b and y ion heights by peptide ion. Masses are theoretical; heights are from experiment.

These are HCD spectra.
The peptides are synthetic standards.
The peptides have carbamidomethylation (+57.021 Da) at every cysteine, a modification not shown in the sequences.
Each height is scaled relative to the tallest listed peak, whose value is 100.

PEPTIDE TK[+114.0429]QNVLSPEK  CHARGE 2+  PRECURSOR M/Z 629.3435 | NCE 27
147.113|14 "y1"
344.193|40 "b2"
373.208|68 "y3"
460.240|53 "y4"
472.251|14 "b3"
573.324|26 "y5"
578.820|16 "y9^2+"
586.294|3 "b4"
672.393|11 "y6"
685.363|13 "b5"
786.436|31 "y7"
798.447|24 "b6"
885.479|30 "b7"
914.494|100 "y8"
1111.574|6 "b9"

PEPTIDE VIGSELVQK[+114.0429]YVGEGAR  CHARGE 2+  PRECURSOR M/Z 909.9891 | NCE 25
175.119|11 "y1"
213.160|11 "b2"
270.181|4 "b3"
303.178|26 "y3"
357.213|5 "b4"
432.220|9 "y4"
486.256|26 "b5"
489.242|79 "y5"
561.289|8 "y9^2+"
588.310|29 "y6"
599.340|32 "b6"
667.365|6 "y11^2+"
698.408|24 "b7"
731.886|6 "y12^2+"
751.373|55 "y7"
775.402|9 "y13^2+"
803.913|61 "y14^2+"
826.467|16 "b8"
860.455|14 "y15^2+"
993.511|52 "y8"
1068.605|20 "b9"
1121.570|100 "y9"
1220.638|57 "y10"
1231.668|10 "b10"
1330.737|25 "b11"
1333.722|26 "y11"
1387.758|7 "b12"
1462.765|7 "y12"
1516.801|7 "b13"
1606.818|17 "y14"
1644.859|5 "b15"

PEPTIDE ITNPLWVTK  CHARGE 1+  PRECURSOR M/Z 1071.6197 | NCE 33
147.113|4 "y1"
248.160|29 "y2"
329.182|29 "b3"
347.229|19 "y3"
426.235|71 "b4"
533.308|78 "y4"
539.319|53 "b5"
646.392|4 "y5"
725.398|47 "b6"
743.445|100 "y6"
824.466|33 "b7"
857.488|19 "y7"
925.514|5 "b8"
958.536|6 "y8"

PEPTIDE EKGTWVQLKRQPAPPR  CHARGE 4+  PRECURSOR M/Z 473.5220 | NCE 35
175.119|17 "y1"
185.116|3 "y3^2+"
269.161|3 "y5^2+"
272.172|7 "y2"
315.166|2 "b3"
369.224|36 "y3"
397.575|2 "y10^3+"
411.241|8 "y7^2+"
430.598|6 "y11^3+"
440.262|4 "y4"
475.288|31 "y8^2+"
492.625|10 "y12^3+"
526.307|6 "y13^3+"
531.830|66 "y9^2+"
537.314|19 "y5"
545.314|24 "y14^3+"
588.013|4 "y15^3+"
595.859|100 "y10^2+"
602.293|3 "b5"
645.394|41 "y11^2+"
665.373|6 "y6"
701.362|2 "b6"
738.433|17 "y12^2+"
788.957|2 "y13^2+"
817.468|2 "y14^2+"

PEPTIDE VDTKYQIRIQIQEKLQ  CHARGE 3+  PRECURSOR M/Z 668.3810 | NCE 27
147.076|57 "y1"
215.103|14 "b2"
260.160|29 "y2"
578.346|7 "y9^2+"
607.309|7 "b5"
634.888|14 "y10^2+"
698.917|29 "y11^2+"
780.449|100 "y12^2+"
808.444|21 "b13^2+"
844.496|14 "y13^2+"
872.491|29 "b14^2+"
895.020|14 "y14^2+"
929.033|21 "b15^2+"

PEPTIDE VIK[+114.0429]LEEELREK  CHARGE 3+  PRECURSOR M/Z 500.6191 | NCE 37
147.113|11 "y1"
213.160|15 "b2"
273.174|5 "y4^2+"
276.155|5 "y2"
432.257|14 "y3"
455.298|6 "b3"
523.280|18 "y8^2+"
545.341|45 "y4"
644.349|35 "y9^2+"
674.383|39 "y5"
700.891|14 "y10^2+"
803.426|66 "y6"
932.468|100 "y7"
1045.552|88 "y8"
1287.690|4 "y9"

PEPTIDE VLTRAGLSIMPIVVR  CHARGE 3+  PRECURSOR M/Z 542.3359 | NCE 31
175.119|6 "y1"
213.160|4 "b2"
274.187|2 "y2"
292.200|29 "y5^2+"
356.229|1 "b7^2+"
357.720|5 "y6^2+"
373.256|9 "y3"
399.745|2 "b8^2+"
486.340|8 "y4"
583.393|100 "y5"
598.367|1 "b6"
706.924|12 "y13^2+"
711.451|4 "b7"
714.433|14 "y6"
763.466|4 "y14^2+"
798.483|19 "b8"
827.517|2 "y7"
911.567|27 "b9"
914.549|1 "y8"
1042.608|7 "b10"

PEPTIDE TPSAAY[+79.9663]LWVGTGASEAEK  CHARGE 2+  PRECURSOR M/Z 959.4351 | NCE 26
147.113|12 "y1"
199.108|5 "b2"
276.155|4 "y2"
357.177|11 "b4"
428.214|12 "b5"
563.267|7 "y5"
671.244|22 "b6"
691.326|22 "y7"
784.328|30 "b7"
792.373|11 "y8"
849.395|100 "y9"
860.385|5 "y16^2+"
908.911|14 "y17^2+"
948.463|36 "y10"
970.407|15 "b8"
1069.475|24 "b9"
1134.543|47 "y11"
1247.627|27 "y12"
1490.656|25 "y13"
1561.693|15 "y14"

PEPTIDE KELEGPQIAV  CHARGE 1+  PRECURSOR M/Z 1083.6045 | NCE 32
189.123|3 "y2"
258.145|10 "b2"
302.207|3 "y3"
371.229|16 "b3"
500.271|31 "b4"
527.319|33 "y5"
557.293|29 "b5"
584.340|17 "y6"
654.346|9 "b6"
713.383|6 "y7"
782.404|75 "b7"
826.467|6 "y8"
895.488|100 "b8"
966.525|64 "b9"

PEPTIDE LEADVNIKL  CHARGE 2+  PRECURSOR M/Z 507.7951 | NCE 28
132.102|2 "y1"
243.134|58 "b2"
260.197|16 "y2"
314.171|4 "b3"
373.281|5 "y3"
429.198|3 "b4"
487.324|9 "y4"
528.266|1 "b5"
586.392|12 "y5"
642.309|6 "b6"
701.419|15 "y6"
755.393|4 "b7"
772.456|100 "y7"
883.488|7 "b8"
901.499|36 "y8"

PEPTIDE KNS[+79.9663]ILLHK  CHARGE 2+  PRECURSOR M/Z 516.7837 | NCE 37
147.113|100 "y1"
243.145|20 "b2"
284.172|56 "y2"
375.202|3 "b6^2+"
397.256|21 "y3"
410.144|4 "b3"
510.340|17 "y4"
623.424|16 "y5"
749.396|7 "b6"
790.422|4 "y6"

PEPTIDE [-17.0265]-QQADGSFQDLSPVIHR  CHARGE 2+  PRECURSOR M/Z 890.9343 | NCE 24
175.119|24 "y1"
240.098|11 "b2"
311.135|10 "b3"
312.178|61 "y2"
425.262|33 "y3"
426.162|12 "b4"
483.183|26 "b5"
524.330|3 "y4"
532.796|3 "y9^2+"
570.215|28 "b6"
606.330|13 "y10^2+"
621.383|100 "y5"
649.846|8 "y11^2+"
678.357|88 "y12^2+"
708.415|77 "y6"
717.284|9 "b7"
735.870|21 "y13^2+"
771.389|19 "y14^2+"
821.499|44 "y7"
845.342|8 "b8"
936.526|46 "y8"
960.369|23 "b9"
1064.585|37 "y9"
1073.453|15 "b10"
1160.485|14 "b11"
1211.653|24 "y10"
1298.685|5 "y11"
1355.707|4 "y12"
1469.691|2 "b14"
1470.734|4 "y13"
1606.750|10 "b15"

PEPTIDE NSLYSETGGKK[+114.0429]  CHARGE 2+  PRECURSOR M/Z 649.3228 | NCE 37
202.082|56 "b2"
261.156|2 "y1"
315.166|62 "b3"
389.251|29 "y2"
446.272|24 "y3"
478.230|1 "b4"
503.294|44 "y4"
604.341|61 "y5"
733.384|24 "y6"
820.416|100 "y7"
983.479|83 "y8"
1096.563|15 "y9"
1183.595|2 "y10"